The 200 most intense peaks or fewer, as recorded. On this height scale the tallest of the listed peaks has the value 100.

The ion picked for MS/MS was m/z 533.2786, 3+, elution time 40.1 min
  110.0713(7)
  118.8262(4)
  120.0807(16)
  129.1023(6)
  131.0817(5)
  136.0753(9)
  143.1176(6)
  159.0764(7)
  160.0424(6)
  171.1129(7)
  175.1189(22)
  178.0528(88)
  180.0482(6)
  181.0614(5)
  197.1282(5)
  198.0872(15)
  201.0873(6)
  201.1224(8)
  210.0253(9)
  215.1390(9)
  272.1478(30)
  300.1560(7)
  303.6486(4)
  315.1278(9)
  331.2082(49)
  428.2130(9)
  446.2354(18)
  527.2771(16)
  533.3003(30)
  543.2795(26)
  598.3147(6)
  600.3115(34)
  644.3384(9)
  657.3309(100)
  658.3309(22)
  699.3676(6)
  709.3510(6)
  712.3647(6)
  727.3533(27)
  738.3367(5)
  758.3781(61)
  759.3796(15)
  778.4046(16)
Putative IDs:
1) LGEQVAEITGGPDGVR [firm]
Modifications: none
Formula: C67H112N20O25
Explained intensity: 59%
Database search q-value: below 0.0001
Protein match: Ferredoxin reductase (RAM_09290, A0A9R0U778)
Observed mass: 1596.814 Da
Fragment assignments: int TG-CO 131.0817 | a2+ 143.1176 | int TG 159.0764 | b2+ 171.1129 | y1+ 175.1189 | int IT-H2O 197.1282 | int AE 201.0873 | int IT 215.1390 | y5++ 272.1478 | b3+ 300.1560 | int GEQ 315.1278 | y3+ 331.2082 | b4+ 428.2130 | y4+ 446.2354 | b5+ 527.2771 | b6+ 598.3147 | y6+ 600.3115 | y7+ 657.3309 | y7+ isotope 658.3309 | b7-H2O+ 709.3510 | y8+ 758.3781 | y8+ isotope 759.3796

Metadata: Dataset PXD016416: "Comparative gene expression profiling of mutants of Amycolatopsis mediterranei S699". Organism of origin: Amycolatopsis mediterranei S699. The sample: material: cells. The digestion used trypsin. Instrument for these spectra: Q Exactive.